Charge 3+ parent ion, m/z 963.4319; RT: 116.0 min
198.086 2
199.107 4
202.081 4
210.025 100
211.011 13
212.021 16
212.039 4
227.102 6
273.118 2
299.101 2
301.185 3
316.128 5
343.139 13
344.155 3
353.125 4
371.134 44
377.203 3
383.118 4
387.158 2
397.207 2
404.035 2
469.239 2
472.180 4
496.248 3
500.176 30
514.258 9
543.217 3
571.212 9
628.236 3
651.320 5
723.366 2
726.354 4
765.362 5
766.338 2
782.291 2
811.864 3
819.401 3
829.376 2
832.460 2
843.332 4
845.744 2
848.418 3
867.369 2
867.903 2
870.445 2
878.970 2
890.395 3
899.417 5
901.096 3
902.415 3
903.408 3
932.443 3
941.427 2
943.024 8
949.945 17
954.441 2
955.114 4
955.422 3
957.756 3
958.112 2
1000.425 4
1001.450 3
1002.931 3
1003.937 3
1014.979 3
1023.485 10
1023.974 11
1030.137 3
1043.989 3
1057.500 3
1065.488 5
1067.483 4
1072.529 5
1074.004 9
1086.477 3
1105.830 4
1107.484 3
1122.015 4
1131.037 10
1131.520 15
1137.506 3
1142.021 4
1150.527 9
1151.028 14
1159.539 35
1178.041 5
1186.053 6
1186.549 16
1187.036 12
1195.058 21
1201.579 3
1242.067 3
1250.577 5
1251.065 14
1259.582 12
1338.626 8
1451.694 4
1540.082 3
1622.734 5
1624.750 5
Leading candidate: SN[-17.0265]WEAGNTFTC[+57.0215]SVLHEGLHNHHTEK, probability 0.65
Neutral mass: 2887.274 Da
Labelled peaks:
273.118  int(GNT)
316.128  int(WE)
343.139  a3
344.155  int(AGNT)
353.125  b3-H2O
371.134  b3
377.203  y3
472.180  a4
496.248  y4-H2O
500.176  b4
514.258  y4
543.217  a5
571.212  b5
628.236  b6
651.320  y5
726.354  y12++
765.362  y6
819.401  y14++
843.332  b8
899.417  y15++
902.415  y7
941.427  y16-NH3++
949.945  y16++
957.756  prec-NH3+++
1014.979  y17-NH3++
1023.485  y17++
1065.488  y18-NH3++
1072.529  y9
1074.004  y18++
1122.015  y19-H2O++
1131.037  y19++
1150.527  y20-H2O++
1151.028  y20-NH3++
1159.539  y20++
1186.053  y21-H2O++
1186.549  y21-NH3++
1195.058  y21++
1201.579  y10
1250.577  y22-H2O++
1251.065  y22-NH3++
1259.582  y22++
1338.626  y11
1451.694  y12

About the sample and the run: Organisms in this study: Homo sapiens and Mus musculus. Proteins were cut into peptides with trypsin. Run on Q Exactive.